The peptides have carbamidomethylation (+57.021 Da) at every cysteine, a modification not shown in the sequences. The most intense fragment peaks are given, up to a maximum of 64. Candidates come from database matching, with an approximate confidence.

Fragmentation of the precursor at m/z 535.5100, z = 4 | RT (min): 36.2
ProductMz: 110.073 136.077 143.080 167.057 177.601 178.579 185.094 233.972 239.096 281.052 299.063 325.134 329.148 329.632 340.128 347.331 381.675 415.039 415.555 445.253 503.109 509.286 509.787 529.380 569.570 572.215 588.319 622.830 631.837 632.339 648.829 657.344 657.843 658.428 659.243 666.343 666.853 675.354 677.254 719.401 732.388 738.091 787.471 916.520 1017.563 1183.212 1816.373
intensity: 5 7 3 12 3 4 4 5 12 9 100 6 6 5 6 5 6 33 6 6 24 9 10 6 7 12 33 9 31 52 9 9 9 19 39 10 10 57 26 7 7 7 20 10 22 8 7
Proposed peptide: SDHSYSLSSGTTEEELLRK
Confidence in the match: high, 90%
Close rivals: none
Modified residues: none
Molecular formula: C89H143N25O36
Calculated mass: 2138.0128 Da
Precursor error: -0.9 ppm
Intensity explained: 47%
Observed mass: 2138.011 Da
Fragment assignments: 110.073 [imm H]; 136.077 [imm Y]; 340.128 [b3]; 509.286 [y8²⁺]; 509.787 [y8²⁺ isotope]; 529.380 [y4]; 572.215 [b5-H2O]; 588.319 [y10²⁺]; 622.830 [y11-H2O²⁺]; 631.837 [y11²⁺]; 658.428 [y5]; 659.243 [b6-H2O]; 666.343 [y12-H2O²⁺]; 675.354 [y12²⁺]; 677.254 [b6]; 787.471 [y6]; 916.520 [y7]; 1017.563 [y8]

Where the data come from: Organism of origin: Homo sapiens. Tandem mass spectra were obtained by HCD.